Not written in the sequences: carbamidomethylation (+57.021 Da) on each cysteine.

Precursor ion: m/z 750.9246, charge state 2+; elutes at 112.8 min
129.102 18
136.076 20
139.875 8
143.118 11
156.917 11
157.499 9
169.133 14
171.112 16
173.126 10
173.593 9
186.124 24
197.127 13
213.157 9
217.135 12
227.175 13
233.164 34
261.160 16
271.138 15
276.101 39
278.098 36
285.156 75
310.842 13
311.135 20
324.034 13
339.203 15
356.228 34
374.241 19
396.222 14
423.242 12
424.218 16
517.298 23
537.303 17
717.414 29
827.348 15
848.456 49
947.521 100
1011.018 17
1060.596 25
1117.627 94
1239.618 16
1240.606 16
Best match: IGNVGIVMSLEQIK
P(correct): 0.99
Modified residues: none | Molecular formula: C66H117N17O20S | Monoisotopic mass: 1499.8382 Da | Precursor mass error: -2.3 ppm | Share of listed intensity explained: 48% | Bonds covered: 7 of 13 | From protein: WD repeat-containing protein 19 (WDR19, Q8NEZ3) | Organism: Homo sapiens | Measured neutral mass: 1499.835 Da
Fragment annotation: 517.30 (y4), 717.41 (y6), 848.46 (y7), 947.52 (y8), 1117.63 (y10), 171.11 (b2), 285.16 (b3), 129.10 (y1-H2O), 424.22 (b5-NH3), 537.30 (b6-NH3), 143.12 (a2), 271.14 (internal GNV)

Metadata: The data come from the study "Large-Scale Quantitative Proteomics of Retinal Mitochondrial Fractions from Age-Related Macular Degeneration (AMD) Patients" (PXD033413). The biological material was derived from Homo sapiens. Sample details: material: retinal pigment epithelium, organelle-enriched fraction; clinical group: no AMD (Minnesota Grading System stage 1). Proteolysis was carried out with trypsin. Recorded on Orbitrap Fusion Lumos.